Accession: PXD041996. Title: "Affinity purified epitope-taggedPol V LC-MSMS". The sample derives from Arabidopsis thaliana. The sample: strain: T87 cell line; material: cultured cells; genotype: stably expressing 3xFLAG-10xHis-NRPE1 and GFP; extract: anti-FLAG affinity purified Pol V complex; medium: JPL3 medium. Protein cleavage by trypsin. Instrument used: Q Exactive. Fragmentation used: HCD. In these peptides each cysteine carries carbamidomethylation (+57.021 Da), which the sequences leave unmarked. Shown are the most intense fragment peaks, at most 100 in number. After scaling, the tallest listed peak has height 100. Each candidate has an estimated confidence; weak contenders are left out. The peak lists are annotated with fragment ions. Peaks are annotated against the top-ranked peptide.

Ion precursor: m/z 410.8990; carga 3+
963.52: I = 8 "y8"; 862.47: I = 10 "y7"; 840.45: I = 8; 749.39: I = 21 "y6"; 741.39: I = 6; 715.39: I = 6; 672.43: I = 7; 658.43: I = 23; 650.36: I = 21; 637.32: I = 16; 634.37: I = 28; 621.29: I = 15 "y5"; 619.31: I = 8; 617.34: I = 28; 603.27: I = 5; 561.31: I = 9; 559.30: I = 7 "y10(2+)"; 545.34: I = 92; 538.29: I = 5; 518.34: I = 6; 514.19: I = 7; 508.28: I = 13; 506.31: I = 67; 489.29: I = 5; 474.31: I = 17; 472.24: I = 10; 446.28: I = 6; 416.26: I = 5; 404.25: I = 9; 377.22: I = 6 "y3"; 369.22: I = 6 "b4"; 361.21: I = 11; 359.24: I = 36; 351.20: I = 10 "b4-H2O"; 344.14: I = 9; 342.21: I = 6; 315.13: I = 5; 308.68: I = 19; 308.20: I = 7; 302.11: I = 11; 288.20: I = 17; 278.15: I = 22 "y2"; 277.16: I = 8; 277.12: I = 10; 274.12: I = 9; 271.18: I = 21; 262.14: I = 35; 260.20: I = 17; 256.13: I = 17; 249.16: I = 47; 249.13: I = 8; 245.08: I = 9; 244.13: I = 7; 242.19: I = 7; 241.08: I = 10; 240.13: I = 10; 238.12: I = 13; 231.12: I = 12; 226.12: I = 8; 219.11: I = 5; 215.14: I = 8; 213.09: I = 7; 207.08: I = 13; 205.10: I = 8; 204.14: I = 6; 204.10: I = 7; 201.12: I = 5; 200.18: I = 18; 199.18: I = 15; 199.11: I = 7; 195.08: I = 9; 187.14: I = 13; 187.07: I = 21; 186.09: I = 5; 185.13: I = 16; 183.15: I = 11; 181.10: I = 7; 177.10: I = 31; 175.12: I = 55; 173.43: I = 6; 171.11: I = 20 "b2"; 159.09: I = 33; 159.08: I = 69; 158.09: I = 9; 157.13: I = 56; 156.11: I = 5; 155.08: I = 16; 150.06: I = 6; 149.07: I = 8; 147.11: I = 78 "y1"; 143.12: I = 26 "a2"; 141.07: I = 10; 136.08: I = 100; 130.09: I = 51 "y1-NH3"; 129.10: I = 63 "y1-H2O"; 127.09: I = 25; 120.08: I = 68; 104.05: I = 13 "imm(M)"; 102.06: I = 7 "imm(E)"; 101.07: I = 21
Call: IGPTLKDEVMK
Probability correct: 99%
Modifications: none | Formula: C54H95N13O17S | Matched intensity: 20% | Bonds covered: 9 of 10 | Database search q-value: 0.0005 | Neutral mass: 1229.675 Da | Residues the ladder does not order: D7-E8